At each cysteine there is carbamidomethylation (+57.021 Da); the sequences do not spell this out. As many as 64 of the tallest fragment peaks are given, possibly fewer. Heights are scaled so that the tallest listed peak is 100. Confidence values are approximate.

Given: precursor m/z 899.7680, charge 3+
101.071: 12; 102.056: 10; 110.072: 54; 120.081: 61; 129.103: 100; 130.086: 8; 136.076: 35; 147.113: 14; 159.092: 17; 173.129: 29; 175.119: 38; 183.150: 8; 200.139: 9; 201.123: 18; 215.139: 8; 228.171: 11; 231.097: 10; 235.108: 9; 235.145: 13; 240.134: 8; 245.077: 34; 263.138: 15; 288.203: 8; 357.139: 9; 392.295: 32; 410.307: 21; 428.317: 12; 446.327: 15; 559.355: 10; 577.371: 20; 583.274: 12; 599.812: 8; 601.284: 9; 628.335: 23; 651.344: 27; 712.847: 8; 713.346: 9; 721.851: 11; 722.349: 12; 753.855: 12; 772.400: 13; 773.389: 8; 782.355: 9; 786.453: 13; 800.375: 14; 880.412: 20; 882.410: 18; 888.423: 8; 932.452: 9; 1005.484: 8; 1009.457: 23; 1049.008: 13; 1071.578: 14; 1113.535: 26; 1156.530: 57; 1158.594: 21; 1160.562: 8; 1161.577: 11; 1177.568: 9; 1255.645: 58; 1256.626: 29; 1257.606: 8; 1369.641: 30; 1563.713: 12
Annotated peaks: [(175.119, "y1"), (651.344, "y5"), (880.412, "y7"), (1009.457, "y8"), (1156.530, "y9"), (1369.641, "y11"), (753.855, "y12^2"), (1563.713, "y13"), (782.355, "y13^2"), (882.410, "y15^2"), (1005.484, "y17^2"), (1049.008, "y18^2"), (1113.535, "y19^2"), (1177.568, "y20^2"), (245.077, "b2"), (601.284, "b5"), (721.851, "b13^2"), (583.274, "b5-H2O"), (712.847, "b13-H2O^2"), (713.346, "b13-NH3^2"), (102.056, "a1"), (173.129, "internal SL-CO"), (201.123, "internal SL"), (228.171, "internal VK"), (235.108, "internal SF"), (110.072, "imm H"), (120.081, "imm F"), (722.349, "b13^2 iso1")]
Hits:
- EDVKESFVSLGHNVFENDSFLQ[Deamidated]R | 0.98
Modified residues: deamidation on Q22
Formula: C119H177N31O41
Calculated monoisotopic mass: 2696.2718 Da
Mass error: +3.8 ppm
Protein match: UDP-glucuronosyltransferase 1A1 (UGT1A1, P22309)
Position in protein: 86-108
Organism: Homo sapiens
Measured neutral mass: 2696.282 Da
Residues the ladder does not order: E1-D2, F7-V8, S9-L10, N17-D18, S19-Q22

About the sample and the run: The sample under study is from Homo sapiens. Sample details: material: liver tissue; method: LC-MS/MS, Q Exactive HF. The sample was digested using trypsin. The data were collected using HCD fragmentation.